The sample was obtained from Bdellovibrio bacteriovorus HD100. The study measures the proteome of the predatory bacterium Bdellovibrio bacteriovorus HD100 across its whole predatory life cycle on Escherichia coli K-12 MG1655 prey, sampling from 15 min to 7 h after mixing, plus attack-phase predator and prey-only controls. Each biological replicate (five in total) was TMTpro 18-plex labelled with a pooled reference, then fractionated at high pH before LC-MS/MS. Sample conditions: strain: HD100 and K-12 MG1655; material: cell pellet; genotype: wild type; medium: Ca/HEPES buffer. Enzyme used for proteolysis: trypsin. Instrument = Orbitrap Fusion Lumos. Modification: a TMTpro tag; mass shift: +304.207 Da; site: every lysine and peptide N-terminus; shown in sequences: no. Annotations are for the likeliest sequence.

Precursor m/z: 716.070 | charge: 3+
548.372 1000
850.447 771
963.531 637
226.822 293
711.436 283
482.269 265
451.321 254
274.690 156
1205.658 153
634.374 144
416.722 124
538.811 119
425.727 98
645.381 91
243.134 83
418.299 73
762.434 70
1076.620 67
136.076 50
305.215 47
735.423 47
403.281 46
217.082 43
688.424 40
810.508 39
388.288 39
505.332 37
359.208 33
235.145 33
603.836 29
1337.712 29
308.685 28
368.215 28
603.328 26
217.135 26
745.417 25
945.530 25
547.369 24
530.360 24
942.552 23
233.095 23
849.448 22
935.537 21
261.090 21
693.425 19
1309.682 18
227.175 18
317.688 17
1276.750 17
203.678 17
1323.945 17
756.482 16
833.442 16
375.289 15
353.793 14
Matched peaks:
548.37: y2
850.45: b5
963.53: b6
711.44: y3
451.32: y1
274.69: y2^2
1205.66: b8
634.37: b3
243.13: int LE
418.30: b1
1076.62: b7
136.08: imm(Y)
305.22: whole tag
735.42: b4
217.08: int SE
810.51: y4
505.33: b2
945.53: b6-18
530.36: y2-18
233.10: int EM-28
935.54: a6
261.09: int EM
693.43: y3-18
227.18: int LL
Candidate: LSETDLLEMVYPK [99%]
Elemental formula: C85[13C]14H162N16[15N]4O29S
Calculated mass: 2145.1888 Da
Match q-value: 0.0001
Neutral mass: 2145.188 Da